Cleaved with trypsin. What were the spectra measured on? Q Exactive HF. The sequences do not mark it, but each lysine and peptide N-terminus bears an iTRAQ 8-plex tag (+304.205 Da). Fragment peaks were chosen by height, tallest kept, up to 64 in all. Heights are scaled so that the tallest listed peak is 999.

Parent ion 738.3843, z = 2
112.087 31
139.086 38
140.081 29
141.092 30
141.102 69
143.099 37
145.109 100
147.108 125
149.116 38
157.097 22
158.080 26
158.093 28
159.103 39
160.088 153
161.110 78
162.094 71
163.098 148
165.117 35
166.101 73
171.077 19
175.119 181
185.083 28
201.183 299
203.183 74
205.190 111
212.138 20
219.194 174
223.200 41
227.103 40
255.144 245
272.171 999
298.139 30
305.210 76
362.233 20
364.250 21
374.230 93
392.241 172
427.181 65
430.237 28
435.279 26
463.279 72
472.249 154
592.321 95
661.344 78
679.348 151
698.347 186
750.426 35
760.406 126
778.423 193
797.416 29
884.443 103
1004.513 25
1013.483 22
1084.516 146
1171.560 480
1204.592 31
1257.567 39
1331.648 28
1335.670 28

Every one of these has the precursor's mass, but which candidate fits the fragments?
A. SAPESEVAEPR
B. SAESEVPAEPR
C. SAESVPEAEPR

The answer is C. Per candidate, the matched b and y ions number 9 for A, 13 for B and 15 for C.

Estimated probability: 0.99
Interpreted peaks: y2+ 272.171, y2-NH3+ 255.144, b5+ 778.423, y6+ 698.347, y1+ 175.119, b1+ 392.241, y4+ 472.249, b4+ 679.348, y10+ 1084.516, b5-H2O+ 760.406, y8+ 884.443, b3+ 592.321, b4-H2O+ 661.344, tag ion 305.210, b2+ 463.279, int(PEAE) 427.181, int(PE) 227.103, a5+ 750.426, b9+ 1204.592, immonium R-NH3 112.087, int(PEA) 298.139, y7+ 797.416, y1-NH3+ 158.093, a2+ 435.279, b7+ 1004.513, y9+ 1013.483, a1+ 364.250